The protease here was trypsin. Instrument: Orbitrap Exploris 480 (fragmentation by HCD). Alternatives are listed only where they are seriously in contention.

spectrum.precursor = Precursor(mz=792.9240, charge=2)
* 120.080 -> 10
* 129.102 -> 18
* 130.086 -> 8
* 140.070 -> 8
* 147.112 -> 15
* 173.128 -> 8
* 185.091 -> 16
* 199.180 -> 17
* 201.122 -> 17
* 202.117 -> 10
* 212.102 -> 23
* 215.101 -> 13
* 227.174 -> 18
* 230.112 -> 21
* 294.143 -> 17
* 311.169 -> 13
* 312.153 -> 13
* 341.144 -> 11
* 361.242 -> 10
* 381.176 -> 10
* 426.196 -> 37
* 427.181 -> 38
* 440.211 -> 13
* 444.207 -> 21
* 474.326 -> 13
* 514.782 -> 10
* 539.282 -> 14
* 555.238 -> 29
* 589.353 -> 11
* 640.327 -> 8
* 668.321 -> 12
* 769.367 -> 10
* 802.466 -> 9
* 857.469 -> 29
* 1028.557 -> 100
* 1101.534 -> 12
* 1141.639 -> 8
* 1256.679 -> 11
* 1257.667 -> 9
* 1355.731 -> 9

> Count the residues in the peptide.
It has 14 residues.

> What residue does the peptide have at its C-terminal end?
Lysine, i.e. K.

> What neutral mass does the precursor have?
1583.833 Da, from (m/z − 1.00728) × 2.

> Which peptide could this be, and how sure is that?
1. QTVDIPENVDITLK (99%)

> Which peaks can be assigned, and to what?
  147.112 y1
  361.242 y3
  474.326 y4
  589.353 y5
  802.466 y7
  1028.557 y9
  514.782 y9++
  1141.639 y10
  1355.731 y12
  230.112 b2
  444.207 b4
  129.102 y1-H2O
  130.086 y1-NH3
  212.102 b2-H2O
  311.169 b3-H2O
  312.153 b3-NH3
  426.196 b4-H2O
  427.181 b4-NH3
  539.282 b5-H2O
  202.117 a2
  173.128 internal TV-CO
  201.122 internal TV
  215.101 internal VD
  341.144 internal PEN
  440.211 internal PENV
  555.238 internal PENVD
  668.321 internal PENVDI